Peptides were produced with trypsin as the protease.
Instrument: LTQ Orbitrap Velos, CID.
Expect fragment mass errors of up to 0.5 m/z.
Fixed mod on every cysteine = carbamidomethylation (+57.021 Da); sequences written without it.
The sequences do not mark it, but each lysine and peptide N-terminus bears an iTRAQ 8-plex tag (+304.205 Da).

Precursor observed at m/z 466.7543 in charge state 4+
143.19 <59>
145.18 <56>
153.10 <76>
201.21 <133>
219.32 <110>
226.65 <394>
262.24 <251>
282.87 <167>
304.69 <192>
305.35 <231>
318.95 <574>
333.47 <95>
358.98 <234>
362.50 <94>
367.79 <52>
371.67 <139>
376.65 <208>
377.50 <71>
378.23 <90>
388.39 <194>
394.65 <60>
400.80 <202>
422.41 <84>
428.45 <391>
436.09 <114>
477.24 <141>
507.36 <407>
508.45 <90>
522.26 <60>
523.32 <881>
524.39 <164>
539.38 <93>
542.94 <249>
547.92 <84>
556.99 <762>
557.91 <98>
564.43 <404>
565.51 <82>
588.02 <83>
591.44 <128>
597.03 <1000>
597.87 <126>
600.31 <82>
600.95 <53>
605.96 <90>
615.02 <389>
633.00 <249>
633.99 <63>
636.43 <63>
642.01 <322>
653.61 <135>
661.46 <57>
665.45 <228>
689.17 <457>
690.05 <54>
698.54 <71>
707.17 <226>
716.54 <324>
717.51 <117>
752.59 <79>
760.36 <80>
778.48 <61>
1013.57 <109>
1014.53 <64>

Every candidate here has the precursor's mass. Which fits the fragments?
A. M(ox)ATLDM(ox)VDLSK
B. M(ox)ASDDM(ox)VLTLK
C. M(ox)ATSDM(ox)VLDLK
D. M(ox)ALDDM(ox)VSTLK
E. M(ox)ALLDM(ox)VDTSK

Candidate D: M(ox)ALDDM(ox)VSTLK. b and y ions with a match: 4 for A, 8 for B, 5 for C, 13 for D and 7 for E.

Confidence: 0.99
Peaks accounted for: b2 at 523.32; b7++ at 556.99; b3++ at 318.95; b6++ at 507.36; y2 at 564.43; b1++ or y1++ at 226.65; y8++ at 615.02; b9-H2O++ at 642.01; y3 at 665.45; y10++ at 707.17; y2++ at 282.87; b2 isotope at 524.39; b8-H2O++ at 591.44; b6 at 1013.57; y3++ at 333.47; y8-H2O++ at 605.96; b7-H2O++ at 547.92; y2 isotope at 565.51; b8++ at 600.31; y4 at 752.59; b6 isotope at 1014.53; b3 at 636.43